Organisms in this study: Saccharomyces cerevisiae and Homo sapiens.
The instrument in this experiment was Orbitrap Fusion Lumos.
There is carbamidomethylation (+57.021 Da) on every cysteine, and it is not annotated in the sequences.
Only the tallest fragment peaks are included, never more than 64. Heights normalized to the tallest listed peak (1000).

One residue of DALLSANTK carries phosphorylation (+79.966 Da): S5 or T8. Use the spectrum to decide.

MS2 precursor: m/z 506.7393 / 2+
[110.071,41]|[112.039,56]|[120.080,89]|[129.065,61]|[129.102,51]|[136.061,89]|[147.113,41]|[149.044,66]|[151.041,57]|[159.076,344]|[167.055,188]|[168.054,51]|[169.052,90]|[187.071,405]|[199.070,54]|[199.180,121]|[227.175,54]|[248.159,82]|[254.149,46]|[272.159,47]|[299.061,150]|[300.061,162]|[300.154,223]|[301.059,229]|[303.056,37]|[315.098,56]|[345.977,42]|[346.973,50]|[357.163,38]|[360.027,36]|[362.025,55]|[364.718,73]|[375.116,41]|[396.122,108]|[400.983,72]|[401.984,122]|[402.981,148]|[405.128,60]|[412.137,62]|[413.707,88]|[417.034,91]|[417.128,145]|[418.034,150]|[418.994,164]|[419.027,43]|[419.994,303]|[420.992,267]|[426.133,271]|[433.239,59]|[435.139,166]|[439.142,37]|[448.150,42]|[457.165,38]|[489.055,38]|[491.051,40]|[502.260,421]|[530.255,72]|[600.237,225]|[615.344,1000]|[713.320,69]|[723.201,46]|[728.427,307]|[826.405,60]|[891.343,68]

Ion(s) y2 at 248.159 and y4 at 433.239: match for S5, no match for T8. It is on S5, making the peptide DALLS[Phospho]ANTK.

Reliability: 98%
Interpreted peaks:
ion	m/z
y1-H2O	129.102
y1	147.113
a2	159.076
b2	187.071
int LL-CO	199.180
int LL	227.175
y2	248.159
a3	272.159
b3	300.154
y6^2+	357.163
y7-H3PO4^2+	364.718
y7^2+	413.707
y4	433.239
y5-H3PO4	502.260
y5	600.237
y6-H3PO4	615.344
y6	713.320
y7-H3PO4	728.427
y7	826.405